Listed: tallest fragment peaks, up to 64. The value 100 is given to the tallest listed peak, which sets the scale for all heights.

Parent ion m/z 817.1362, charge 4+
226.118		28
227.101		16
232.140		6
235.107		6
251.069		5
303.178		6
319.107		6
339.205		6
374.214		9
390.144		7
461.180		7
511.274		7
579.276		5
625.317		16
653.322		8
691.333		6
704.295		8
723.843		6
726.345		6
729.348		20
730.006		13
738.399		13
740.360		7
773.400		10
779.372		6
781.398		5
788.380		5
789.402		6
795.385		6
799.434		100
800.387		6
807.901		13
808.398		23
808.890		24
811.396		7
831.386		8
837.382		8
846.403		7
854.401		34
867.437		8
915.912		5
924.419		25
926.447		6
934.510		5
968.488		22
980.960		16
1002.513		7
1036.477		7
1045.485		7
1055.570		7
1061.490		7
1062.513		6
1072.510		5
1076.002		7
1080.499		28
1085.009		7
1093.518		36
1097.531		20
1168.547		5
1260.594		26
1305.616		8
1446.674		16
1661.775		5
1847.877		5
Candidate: YADKTFQPEPQIGESQWYETEINHAAGR, 0.99
PTMs: none
Chemical formula: C145H209N39O48
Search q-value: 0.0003
Measured neutral mass: 3264.516 Da
Order not shown by the fragments: Y1-A2, D3-T5, P8-E9, P10-Q11, G13-E14, G27-R28
Annotated peaks: 226.118 is int. QP, 227.101 is int. PE, 232.140 is y2, 235.107 is b2, 303.178 is y3, 339.205 is int. PQI, 374.214 is y4, 511.274 is y5, 579.276 is b5, 625.317 is y6, 723.843 is y12^2, 726.345 is b6, 729.348 is y19^3, 738.399 is y7, 831.386 is y14^2, 837.382 is b7-NH3, 846.403 is b15^2, 854.401 is b7, 867.437 is y8, 915.912 is y16-NH3^2, 924.419 is y16^2, 968.488 is y9, 980.960 is y17^2, 1036.477 is y18-NH3^2, 1076.002 is b18-H2O^2, 1080.499 is b9, 1085.009 is b18^2, 1093.518 is y19^2, 1097.531 is y10, 1260.594 is y11, 1305.616 is b11, 1446.674 is y12, 1661.775 is y14

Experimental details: Proteins were cut into peptides with trypsin. MS instrument: Orbitrap Fusion | fragmentation: HCD.